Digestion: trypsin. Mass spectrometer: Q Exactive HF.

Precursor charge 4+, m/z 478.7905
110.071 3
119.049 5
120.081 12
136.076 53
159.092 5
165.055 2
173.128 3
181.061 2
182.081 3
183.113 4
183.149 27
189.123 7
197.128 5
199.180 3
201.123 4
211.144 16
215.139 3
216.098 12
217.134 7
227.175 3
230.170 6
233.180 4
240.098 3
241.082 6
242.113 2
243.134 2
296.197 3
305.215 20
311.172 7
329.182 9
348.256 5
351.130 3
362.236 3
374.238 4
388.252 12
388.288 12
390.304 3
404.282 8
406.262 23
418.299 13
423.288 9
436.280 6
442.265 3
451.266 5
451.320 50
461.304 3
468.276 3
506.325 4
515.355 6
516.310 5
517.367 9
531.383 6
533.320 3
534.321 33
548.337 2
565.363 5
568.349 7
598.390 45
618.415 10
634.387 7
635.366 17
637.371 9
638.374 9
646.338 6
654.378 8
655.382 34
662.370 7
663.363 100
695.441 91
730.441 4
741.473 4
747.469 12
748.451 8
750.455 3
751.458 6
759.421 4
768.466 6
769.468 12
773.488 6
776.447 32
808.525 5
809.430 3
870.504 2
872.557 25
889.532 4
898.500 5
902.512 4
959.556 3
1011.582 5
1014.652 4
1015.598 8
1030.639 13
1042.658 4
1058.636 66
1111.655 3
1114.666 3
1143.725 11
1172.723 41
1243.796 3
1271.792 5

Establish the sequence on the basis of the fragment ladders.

The precursor's neutral mass is 1911.133 Da, given m/z 478.7905 and charge 4+.

y ladder, read from the C-terminal end, beginning with water plus a proton (19.018):
y1 451.320: +432.302 = K(+304.21)
y2 598.390: +147.070 = F
y3 695.441: +97.051 = P
y4 808.525: +113.084 = L/I
Remainder from the last y ion to MH+: 1103.62 = unidentified residues

The b series is read from the N-terminus and starts from a proton (1.007):
b1 406.262: +405.255 = T with the terminal +304.21
b2 534.321: +128.059 = Q
b3 663.363: +129.042 = E
b4 776.447: +113.084 = L/I
b5 889.532: +113.085 = L/I

The complement of y 808.525 lies 215.09 from b 889.532: possibly N + T, or Q + S (order not shown)

Sequence with mass gaps: [TMTpro]-TQELL[215.09]LPFK[TMTpro]. Each L may be isoleucine.

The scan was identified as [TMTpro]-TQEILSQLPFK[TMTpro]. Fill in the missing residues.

- SQ: calculated 215.091, observed 215.09
The peptide's calculated mass is 1911.133 Da.

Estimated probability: 99%
Fragment annotation: b3 at 663.36; y3 at 695.44; y1 at 451.32; y2 at 598.39; b2 at 534.32; b4 at 776.45; b1 at 406.26; whole tag at 305.22; a3 at 635.37; imm. F at 120.08; int(LSQ) at 329.18; a4 at 748.45; int(LSQ-H2O) at 311.17; b3-NH3 at 646.34; y4 at 808.53; b2-H2O at 516.31; b4-NH3 at 759.42; a2 at 506.33; b5 at 889.53; int(ILSQ) at 442.27